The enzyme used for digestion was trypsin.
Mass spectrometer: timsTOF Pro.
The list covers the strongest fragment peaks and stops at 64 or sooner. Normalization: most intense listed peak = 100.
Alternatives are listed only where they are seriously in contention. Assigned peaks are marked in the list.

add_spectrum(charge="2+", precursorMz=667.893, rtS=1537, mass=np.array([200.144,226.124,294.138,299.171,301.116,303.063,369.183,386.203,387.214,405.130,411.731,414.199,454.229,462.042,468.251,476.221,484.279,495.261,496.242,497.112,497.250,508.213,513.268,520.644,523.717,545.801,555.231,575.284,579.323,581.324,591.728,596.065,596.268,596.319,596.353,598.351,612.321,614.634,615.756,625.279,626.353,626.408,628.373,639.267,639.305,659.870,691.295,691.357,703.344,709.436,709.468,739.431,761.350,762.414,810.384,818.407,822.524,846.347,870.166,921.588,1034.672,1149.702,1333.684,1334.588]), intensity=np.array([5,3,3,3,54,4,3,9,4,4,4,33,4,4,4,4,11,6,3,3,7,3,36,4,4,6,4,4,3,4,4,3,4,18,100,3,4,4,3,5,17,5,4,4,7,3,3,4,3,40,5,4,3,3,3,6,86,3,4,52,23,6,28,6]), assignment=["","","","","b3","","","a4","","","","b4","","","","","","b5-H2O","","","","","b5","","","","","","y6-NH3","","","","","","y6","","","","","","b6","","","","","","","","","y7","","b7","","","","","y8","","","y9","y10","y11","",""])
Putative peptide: [+57.0215]-GADIVIIPAGVPR (moderate)